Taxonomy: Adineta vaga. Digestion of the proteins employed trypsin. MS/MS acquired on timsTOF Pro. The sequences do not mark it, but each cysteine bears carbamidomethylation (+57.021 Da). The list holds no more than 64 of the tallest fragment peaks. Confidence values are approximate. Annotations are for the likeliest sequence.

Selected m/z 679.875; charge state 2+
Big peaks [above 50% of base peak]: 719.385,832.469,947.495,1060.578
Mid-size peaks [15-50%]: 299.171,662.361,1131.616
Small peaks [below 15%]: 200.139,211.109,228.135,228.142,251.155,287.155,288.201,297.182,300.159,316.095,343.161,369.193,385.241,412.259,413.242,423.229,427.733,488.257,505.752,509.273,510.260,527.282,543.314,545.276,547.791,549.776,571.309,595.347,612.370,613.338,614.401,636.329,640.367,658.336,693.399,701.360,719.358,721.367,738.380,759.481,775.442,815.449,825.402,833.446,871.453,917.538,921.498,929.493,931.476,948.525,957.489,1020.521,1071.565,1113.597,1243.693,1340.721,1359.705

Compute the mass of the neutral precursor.
Neutral mass: 1357.735 Da; formula: (m/z − 1.00728) × 2.

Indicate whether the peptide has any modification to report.
The answer is no.

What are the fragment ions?
y2 +IR at 288.201, y5 +PYN at 662.361, y6 +G at 719.385, y7 +L at 832.469, y8 +D at 947.495, y9 +L at 1060.578, y10 +A at 1131.616, b2 +NL at 228.135, b3 +A at 299.171, b4 +L at 412.259, b5 +D at 527.282, b6 +L at 640.367, y7-NH3 at 815.449, y8-H2O at 929.493, y10-H2O at 1113.597, b2-NH3 at 211.109, b5-H2O at 509.273, b5-NH3 at 510.260, a2 at 200.139, a6 at 612.370, int(LALD) at 413.242

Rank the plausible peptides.
1. NLALDLGPYNIR 99%

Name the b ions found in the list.
b2, b3, b4, b5 and b6.